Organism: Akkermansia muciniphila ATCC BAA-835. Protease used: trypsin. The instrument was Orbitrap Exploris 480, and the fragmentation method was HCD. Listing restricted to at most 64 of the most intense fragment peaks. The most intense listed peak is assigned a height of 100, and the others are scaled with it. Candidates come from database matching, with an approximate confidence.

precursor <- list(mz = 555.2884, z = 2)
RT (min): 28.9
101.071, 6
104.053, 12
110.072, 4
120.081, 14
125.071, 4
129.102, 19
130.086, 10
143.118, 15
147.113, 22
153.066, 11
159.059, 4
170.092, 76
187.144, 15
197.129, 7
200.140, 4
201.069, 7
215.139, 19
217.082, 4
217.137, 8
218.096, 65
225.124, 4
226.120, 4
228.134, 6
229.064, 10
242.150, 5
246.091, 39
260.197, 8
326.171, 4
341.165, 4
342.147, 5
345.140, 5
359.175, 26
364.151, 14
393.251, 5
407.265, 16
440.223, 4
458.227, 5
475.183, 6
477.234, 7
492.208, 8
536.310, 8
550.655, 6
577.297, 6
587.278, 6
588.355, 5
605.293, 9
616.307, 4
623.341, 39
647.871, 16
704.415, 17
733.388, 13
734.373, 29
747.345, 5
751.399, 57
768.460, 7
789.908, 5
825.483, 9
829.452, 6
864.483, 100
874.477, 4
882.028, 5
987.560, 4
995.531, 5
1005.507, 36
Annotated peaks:
m/z 101.071: Q immonium
m/z 104.053: M immonium
m/z 120.081: F immonium
m/z 129.102: y1-H2O+
m/z 130.086: y1-NH3+
m/z 147.113: y1+
m/z 217.082: internal-SE
m/z 218.096: a2+
m/z 229.064: b2-NH3+
m/z 242.150: internal-LQ
m/z 246.091: b2+
m/z 260.197: y2+
m/z 341.165: b3-H2O+
m/z 342.147: b3-NH3+
m/z 345.140: internal-QSE
m/z 359.175: b3+
m/z 364.151: internal-SEF
m/z 407.265: y3+
m/z 458.227: internal-LQSE
m/z 477.234: internal-SEFI
m/z 492.208: internal-QSEF
m/z 536.310: y4+
m/z 623.341: y5+
m/z 733.388: y6-H2O+
m/z 734.373: y6-NH3+
m/z 751.399: y6+
m/z 864.483: y7+
m/z 995.531: y8+
Interpretation: NMLQSEFIK - high, 99%
Mods: none
Precursor mass error: +3.2 ppm
Cleavages seen: 8 of 8
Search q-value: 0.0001
From protein: Transcriptional regulator, DeoR family (Amuc_0468, B2UNT6)